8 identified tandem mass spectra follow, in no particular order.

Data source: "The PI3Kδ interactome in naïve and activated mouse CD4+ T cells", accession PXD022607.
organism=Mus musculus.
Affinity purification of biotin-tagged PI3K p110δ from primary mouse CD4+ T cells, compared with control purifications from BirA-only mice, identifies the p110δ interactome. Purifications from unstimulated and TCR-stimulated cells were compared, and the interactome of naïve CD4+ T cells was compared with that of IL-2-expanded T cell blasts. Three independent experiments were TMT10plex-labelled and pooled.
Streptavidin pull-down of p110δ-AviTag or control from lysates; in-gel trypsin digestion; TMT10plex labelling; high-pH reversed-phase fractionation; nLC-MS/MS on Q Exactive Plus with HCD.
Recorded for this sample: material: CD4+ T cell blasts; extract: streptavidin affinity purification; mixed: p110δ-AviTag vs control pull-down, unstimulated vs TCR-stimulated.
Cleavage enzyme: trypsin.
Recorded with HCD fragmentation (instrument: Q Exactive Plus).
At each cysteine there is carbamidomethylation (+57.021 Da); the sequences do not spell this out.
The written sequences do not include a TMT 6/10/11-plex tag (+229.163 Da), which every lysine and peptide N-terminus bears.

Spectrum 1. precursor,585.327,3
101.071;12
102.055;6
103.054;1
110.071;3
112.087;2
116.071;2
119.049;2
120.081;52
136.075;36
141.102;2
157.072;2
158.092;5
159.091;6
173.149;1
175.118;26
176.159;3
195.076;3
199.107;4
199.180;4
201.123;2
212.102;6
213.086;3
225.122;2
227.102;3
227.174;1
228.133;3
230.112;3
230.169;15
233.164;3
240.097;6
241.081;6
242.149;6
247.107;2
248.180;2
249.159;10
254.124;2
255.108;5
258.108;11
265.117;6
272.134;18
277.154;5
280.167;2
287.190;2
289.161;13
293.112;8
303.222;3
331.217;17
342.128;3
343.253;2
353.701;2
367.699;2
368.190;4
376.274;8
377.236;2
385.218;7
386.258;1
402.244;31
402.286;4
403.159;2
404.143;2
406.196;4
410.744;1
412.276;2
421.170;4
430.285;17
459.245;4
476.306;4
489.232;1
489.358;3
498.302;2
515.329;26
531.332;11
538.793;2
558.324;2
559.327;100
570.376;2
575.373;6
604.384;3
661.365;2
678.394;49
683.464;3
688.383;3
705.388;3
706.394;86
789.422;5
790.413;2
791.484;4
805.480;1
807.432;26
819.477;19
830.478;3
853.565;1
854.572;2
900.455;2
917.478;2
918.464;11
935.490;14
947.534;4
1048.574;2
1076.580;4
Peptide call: TVEFLQEYIINR
How sure: 0.99
Elemental formula: C78[13C]4H129N18[15N]O23 | Intensity explained: 84% | Residues whose order the peaks leave open: none
Peak labels: 559.327 -> b3, 706.394 -> b4, 120.081 -> imm(F), 678.394 -> y5, 136.075 -> imm(Y), 402.244 -> y3, 515.329 -> y4, 175.118 -> y1, 807.432 -> y6, 819.477 -> b5, 272.134 -> y2-NH3, 430.285 -> b2, 331.217 -> b1, 230.169 -> tag ion, 935.490 -> y7, 289.161 -> y2, 101.071 -> imm(Q), 918.464 -> y7-NH3, 531.332 -> a3, 258.108 -> int. QE, 249.159 -> int. YI-CO, 293.112 -> int. EY, 385.218 -> y3-NH3, 242.149 -> int. LQ, 102.055 -> imm(E), 240.097 -> int. QE-H2O, 265.117 -> int. EY-CO, 277.154 -> int. YI, 158.092 -> y1-NH3, 789.422 -> y6-H2O, 421.170 -> int. QEY, 947.534 -> b6, 402.286 -> a2, 1076.580 -> b7, 791.484 -> a5, 459.245 -> y7-H2O++, 406.196 -> int. EYI, 199.180 -> int. II-CO, 230.112 -> int. QE-CO, 228.133 -> int. IN, 688.383 -> b4-H2O, 303.222 -> a1, 917.478 -> y7-H2O, 790.413 -> y6-NH3, 412.276 -> b2-H2O, 112.087 -> imm(R-NH3), 661.365 -> y5-NH3, 403.159 -> int. QEY-H2O, 498.302 -> y4-NH3, 1048.574 -> y8, 227.174 -> int. II

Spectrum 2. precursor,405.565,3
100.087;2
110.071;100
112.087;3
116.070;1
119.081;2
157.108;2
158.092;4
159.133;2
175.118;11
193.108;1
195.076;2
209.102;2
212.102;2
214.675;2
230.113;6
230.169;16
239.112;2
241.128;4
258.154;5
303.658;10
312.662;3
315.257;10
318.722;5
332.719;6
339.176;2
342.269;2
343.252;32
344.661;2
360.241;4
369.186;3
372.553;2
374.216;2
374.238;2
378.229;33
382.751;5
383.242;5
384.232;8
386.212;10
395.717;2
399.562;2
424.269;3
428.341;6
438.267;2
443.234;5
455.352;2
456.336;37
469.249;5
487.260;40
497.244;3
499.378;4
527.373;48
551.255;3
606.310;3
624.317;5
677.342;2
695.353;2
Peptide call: IIAHTQM[+15.9949]R
How sure: 0.99
Elemental formula: C49[13C]4H92N15[15N]O14S | Intensity explained: 78% | Residues whose order the peaks leave open: Q6-M7
Peak labels: 110.071 -> imm(H), 527.373 -> b3, 487.260 -> y4-CH4SO, 456.336 -> b2, 343.252 -> b1, 230.169 -> tag ion, 175.118 -> y1, 315.257 -> a1, 386.212 -> y3-CH4SO, 384.232 -> precursor-CH4SO+++, 332.719 -> b4++, 230.113 -> int. TQ, 428.341 -> a2, 258.154 -> y2-CH4SO, 383.242 -> b5++, 624.317 -> y5-CH4SO, 499.378 -> a3, 158.092 -> y1-NH3, 312.662 -> y5-CH4SO++, 112.087 -> imm(R-NH3), 551.255 -> y4, 695.353 -> y6-CH4SO, 374.238 -> b5-H2O++, 209.102 -> int. AH, 438.267 -> b6-H2O++, 399.562 -> precursor-H2O+++, 239.112 -> int. HT, 157.108 -> y1-H2O, 344.661 -> y5++, 212.102 -> int. TQ-H2O

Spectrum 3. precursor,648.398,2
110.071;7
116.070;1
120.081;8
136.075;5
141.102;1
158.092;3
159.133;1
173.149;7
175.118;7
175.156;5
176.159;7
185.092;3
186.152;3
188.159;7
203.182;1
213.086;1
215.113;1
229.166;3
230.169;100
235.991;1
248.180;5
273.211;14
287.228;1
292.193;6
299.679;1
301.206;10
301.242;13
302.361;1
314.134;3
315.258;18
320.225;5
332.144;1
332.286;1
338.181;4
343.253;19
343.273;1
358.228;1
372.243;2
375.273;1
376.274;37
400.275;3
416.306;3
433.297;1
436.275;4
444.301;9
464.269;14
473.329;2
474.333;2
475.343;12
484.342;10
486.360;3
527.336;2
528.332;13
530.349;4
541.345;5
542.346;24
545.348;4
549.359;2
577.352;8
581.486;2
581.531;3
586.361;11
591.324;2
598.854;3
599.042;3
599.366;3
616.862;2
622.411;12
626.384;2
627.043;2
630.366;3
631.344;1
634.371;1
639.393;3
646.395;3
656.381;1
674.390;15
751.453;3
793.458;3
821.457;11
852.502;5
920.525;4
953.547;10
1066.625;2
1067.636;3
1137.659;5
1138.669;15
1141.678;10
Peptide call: LTTEFVK
How sure: 0.99
Elemental formula: C55[13C]8H104N10[15N]2O16 | Intensity explained: 49% | Residues whose order the peaks leave open: none
Peak labels: 230.169 -> tag ion, 376.274 -> y1, 343.253 -> b1, 315.258 -> a1, 674.390 -> b4, 622.411 -> y3, 475.343 -> y2, 821.457 -> b5, 953.547 -> y6, 444.301 -> b2, 120.081 -> imm(F), 852.502 -> y5, 920.525 -> b6, 545.348 -> b3, 314.134 -> int. TTE-H2O, 793.458 -> a5, 639.393 -> precursor-H2O++, 416.306 -> a2, 646.395 -> a4, 751.453 -> y4, 527.336 -> b3-H2O, 332.144 -> int. TTE, 656.381 -> b4-H2O

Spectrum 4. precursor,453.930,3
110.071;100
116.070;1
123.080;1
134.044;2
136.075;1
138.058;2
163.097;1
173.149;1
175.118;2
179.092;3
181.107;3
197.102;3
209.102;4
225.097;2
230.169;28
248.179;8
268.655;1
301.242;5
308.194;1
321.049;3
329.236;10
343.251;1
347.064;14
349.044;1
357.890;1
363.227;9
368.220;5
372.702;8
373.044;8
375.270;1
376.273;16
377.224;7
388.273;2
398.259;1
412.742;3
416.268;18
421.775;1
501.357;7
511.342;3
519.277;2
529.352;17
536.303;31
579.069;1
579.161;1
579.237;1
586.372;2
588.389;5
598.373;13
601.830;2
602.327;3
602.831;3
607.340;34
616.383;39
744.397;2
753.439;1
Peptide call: VSLSHACK
How sure: 0.99
Elemental formula: C53[13C]8H104N14[15N]2O16S | Intensity explained: 83% | Residues whose order the peaks leave open: none
Peak labels: 110.071 -> imm(H), 616.383 -> b4, 607.340 -> y3, 536.303 -> y2, 230.169 -> tag ion, 416.268 -> b2, 529.352 -> b3, 376.273 -> y1, 598.373 -> b4-H2O, 329.236 -> b1, 372.702 -> y4++, 377.224 -> b5++, 501.357 -> a3, 588.389 -> a4, 368.220 -> b5-H2O++, 301.242 -> a1, 209.102 -> int. HA, 197.102 -> int. SH-CO, 511.342 -> b3-H2O, 412.742 -> b6++, 181.107 -> int. HA-CO, 225.097 -> int. SH, 388.273 -> a2, 519.277 -> y2-NH3, 744.397 -> y4, 753.439 -> b5, 268.655 -> y2++, 398.259 -> b2-H2O

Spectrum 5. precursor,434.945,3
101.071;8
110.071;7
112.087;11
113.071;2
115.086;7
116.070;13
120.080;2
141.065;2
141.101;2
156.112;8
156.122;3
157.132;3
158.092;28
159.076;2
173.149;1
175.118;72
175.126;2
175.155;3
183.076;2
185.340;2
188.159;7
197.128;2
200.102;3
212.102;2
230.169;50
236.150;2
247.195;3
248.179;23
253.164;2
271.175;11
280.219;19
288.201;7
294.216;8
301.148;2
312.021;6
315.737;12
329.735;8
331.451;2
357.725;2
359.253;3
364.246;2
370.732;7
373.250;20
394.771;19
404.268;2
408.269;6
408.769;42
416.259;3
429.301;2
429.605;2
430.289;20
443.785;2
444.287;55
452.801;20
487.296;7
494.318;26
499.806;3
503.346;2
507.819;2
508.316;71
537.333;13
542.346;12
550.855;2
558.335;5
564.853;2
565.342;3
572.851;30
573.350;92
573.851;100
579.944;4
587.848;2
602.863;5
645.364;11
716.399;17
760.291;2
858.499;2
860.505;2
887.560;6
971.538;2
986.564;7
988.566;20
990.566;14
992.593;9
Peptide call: KASAAQLR
How sure: 0.99
Elemental formula: C51[13C]8H105N15[15N]2O15 | Intensity explained: 44% | Residues whose order the peaks leave open: none
Peak labels: 175.118 -> y1, 508.316 -> b6++, 444.287 -> b5++, 230.169 -> tag ion, 408.769 -> b4++, 158.092 -> y1-NH3, 373.250 -> b3++, 716.399 -> y7, 645.364 -> y6, 271.175 -> y2-NH3, 112.087 -> imm(R-NH3), 294.216 -> b1++, 329.735 -> b2++, 101.071 -> imm(Q), 288.201 -> y2, 487.296 -> y4, 887.560 -> b5, 558.335 -> y5, 499.806 -> b6-NH3++, 416.259 -> y3, 564.853 -> b7++, 364.246 -> b3-H2O++, 301.148 -> int. ASAA

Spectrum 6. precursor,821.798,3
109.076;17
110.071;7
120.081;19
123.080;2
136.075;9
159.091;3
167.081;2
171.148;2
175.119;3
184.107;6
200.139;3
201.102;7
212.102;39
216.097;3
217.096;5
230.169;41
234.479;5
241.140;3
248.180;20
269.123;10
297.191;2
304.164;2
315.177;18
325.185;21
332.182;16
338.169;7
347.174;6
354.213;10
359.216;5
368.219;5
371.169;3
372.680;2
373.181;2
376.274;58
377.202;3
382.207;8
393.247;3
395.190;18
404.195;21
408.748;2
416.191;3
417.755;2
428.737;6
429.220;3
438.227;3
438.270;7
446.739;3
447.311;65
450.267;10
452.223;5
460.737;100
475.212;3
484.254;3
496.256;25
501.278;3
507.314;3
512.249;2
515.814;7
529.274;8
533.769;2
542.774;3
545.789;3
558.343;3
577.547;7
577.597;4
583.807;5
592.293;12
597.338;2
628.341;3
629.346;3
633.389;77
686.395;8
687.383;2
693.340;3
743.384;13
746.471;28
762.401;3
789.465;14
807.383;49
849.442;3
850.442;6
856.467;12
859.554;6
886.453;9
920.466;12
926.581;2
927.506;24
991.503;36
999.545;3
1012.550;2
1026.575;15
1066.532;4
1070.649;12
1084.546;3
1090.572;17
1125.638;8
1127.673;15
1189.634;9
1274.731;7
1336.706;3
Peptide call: M[+15.9949]TNTNLAVVFGPNLLWAK
How sure: 0.99
Elemental formula: C108[13C]8H185N25[15N]2O29S | Intensity explained: 53% | Residues whose order the peaks leave open: T2-N3, P12-N13
Peak labels: 633.389 -> y3, 447.311 -> y2, 376.274 -> y1, 807.383 -> b5, 230.169 -> tag ion, 991.503 -> b7, 746.471 -> y4, 927.506 -> b7-CH4SO, 325.185 -> int. PNL, 120.081 -> imm(F), 1090.572 -> b8, 1026.575 -> b8-CH4SO, 1127.673 -> y8, 743.384 -> b5-CH4SO, 920.466 -> b6, 592.293 -> b3, 1070.649 -> y7, 856.467 -> b6-CH4SO, 269.123 -> int. GPN, 1189.634 -> b9, 382.207 -> int. GPNL, 1125.638 -> b9-CH4SO, 1274.731 -> y9, 438.270 -> int. PNLL, 859.554 -> y5, 416.191 -> int. FGPN, 159.091 -> imm(W), 629.346 -> b4-CH4SO, 693.340 -> b4, 377.202 -> b1, 1336.706 -> b10, 304.164 -> int. VFG

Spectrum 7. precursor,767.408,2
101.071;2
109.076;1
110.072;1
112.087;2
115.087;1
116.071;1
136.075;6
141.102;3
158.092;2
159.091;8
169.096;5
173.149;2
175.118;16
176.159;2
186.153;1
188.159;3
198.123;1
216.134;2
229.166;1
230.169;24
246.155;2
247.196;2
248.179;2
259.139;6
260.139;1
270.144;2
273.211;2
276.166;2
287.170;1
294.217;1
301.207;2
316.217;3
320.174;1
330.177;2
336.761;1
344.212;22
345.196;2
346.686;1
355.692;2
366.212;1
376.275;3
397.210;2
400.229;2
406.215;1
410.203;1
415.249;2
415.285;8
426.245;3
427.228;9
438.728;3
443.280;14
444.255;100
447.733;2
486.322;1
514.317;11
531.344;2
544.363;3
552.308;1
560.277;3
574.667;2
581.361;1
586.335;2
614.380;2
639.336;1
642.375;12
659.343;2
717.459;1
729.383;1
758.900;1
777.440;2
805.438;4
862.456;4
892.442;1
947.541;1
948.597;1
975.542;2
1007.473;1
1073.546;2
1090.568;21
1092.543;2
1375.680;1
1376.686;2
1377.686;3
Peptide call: NVAQYGLDPATR
How sure: 0.99
Elemental formula: C64[13C]4H109N18[15N]O21 | Intensity explained: 76% | Residues whose order the peaks leave open: P9-A10
Peak labels: 444.255 -> y4, 230.169 -> tag ion, 344.212 -> b1, 1090.568 -> b8, 175.118 -> y1, 443.280 -> b2, 642.375 -> b4, 514.317 -> b3, 427.228 -> y4-NH3, 415.285 -> a2, 136.075 -> imm(Y), 259.139 -> y2-NH3, 169.096 -> int. PA, 862.456 -> b6, 805.438 -> b5, 316.217 -> a1, 426.245 -> y4-H2O, 141.102 -> int. PA-CO, 1073.546 -> b8-NH3, 614.380 -> a4, 158.092 -> y1-NH3, 270.144 -> int. PAT, 112.087 -> imm(R-NH3), 975.542 -> b7, 330.177 -> y3-NH3, 276.166 -> y2, 777.440 -> a5, 101.071 -> imm(Q), 758.900 -> precursor-NH3++, 486.322 -> a3, 947.541 -> a7, 892.442 -> y8, 729.383 -> y7

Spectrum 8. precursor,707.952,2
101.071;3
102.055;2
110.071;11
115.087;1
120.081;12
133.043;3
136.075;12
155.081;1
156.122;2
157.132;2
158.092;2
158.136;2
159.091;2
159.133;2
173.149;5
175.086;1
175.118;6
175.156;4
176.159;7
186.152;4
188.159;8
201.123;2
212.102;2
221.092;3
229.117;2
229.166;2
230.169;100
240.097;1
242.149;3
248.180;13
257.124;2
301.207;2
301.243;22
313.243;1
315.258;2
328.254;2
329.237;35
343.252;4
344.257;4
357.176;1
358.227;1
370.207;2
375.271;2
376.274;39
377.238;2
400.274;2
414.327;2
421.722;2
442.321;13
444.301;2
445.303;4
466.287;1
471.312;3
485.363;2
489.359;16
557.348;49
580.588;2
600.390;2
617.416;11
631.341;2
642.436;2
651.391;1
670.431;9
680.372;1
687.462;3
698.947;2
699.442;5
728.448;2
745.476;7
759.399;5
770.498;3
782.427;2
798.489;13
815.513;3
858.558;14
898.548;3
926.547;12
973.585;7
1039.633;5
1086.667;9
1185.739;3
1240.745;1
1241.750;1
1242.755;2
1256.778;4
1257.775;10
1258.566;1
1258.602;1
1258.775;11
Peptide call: VLDLQQIK
How sure: 0.99
Elemental formula: C59[13C]8H117N13[15N]2O17 | Intensity explained: 67% | Residues whose order the peaks leave open: none
Peak labels: 230.169 -> tag ion, 557.348 -> b3, 376.274 -> y1, 329.237 -> b1, 301.243 -> a1, 489.359 -> y2, 858.558 -> y5, 442.321 -> b2, 798.489 -> b5, 926.547 -> b6, 617.416 -> y3, 1086.667 -> y7, 670.431 -> b4, 745.476 -> y4, 973.585 -> y6, 699.442 -> precursor-NH3++, 1039.633 -> b7, 242.149 -> int. LQ, 898.548 -> a6, 101.071 -> imm(Q), 770.498 -> a5, 414.327 -> a2, 257.124 -> int. QQ, 728.448 -> y4-NH3, 600.390 -> y3-NH3, 229.117 -> int. LD, 370.207 -> int. LQQ, 201.123 -> int. LD-CO, 642.436 -> a4, 698.947 -> precursor-H2O++, 357.176 -> int. DLQ